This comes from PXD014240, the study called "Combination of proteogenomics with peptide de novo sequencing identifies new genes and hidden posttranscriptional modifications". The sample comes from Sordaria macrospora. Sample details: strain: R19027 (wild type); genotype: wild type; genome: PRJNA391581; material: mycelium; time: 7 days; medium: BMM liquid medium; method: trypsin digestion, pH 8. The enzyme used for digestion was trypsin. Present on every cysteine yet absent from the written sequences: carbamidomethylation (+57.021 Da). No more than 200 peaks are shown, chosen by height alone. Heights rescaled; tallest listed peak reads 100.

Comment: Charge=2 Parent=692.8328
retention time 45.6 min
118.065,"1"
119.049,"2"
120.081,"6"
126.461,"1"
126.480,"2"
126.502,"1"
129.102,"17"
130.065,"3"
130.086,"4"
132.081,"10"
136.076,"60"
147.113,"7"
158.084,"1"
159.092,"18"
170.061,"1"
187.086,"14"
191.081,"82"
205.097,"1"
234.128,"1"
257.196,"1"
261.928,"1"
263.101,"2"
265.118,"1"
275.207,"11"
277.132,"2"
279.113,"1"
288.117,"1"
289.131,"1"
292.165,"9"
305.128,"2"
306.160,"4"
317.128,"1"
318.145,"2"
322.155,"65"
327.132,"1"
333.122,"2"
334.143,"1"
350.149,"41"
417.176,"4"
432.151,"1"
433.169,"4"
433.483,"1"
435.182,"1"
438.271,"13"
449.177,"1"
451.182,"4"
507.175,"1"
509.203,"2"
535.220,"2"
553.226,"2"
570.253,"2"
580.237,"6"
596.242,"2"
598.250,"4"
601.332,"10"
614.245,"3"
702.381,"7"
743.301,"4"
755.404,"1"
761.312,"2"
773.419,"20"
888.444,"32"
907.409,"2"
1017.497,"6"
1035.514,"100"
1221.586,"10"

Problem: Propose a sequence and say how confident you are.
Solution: YWFDATYYKK (confident, 99%)

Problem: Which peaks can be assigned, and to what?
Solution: immonium F (120.081), y1-H2O+ (129.102), y1-NH3+ (130.086), immonium Y (136.076), y1+ (147.113), immonium W (159.092), y2-H2O+ (257.196), internal FD (263.101), internal TY (265.118), y2+ (275.207), internal DAT (288.117), internal YK (292.165), a2+ (322.155), internal YY (327.132), b2+ (350.149), y3+ (438.271), internal DATY (451.182), y4+ (601.332), y5+ (702.381), y6-H2O+ (755.404), y6+ (773.419), y7+ (888.444), y8-H2O+ (1017.497), y8+ (1035.514), y9+ (1221.586)

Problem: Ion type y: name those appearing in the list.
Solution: y1, y2, y3, y4, y5, y6, y7, y8 and y9.

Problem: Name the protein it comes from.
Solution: Uncharacterized protein (SMACR_01511, A0A8S8ZJU7), residues 87 to 96.

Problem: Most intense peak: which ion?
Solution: The peak at m/z 1035.514 is assigned to y8+, which represents the last 8 residues (FDATYYKK), charge 1+.

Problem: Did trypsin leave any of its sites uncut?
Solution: 1: after K9.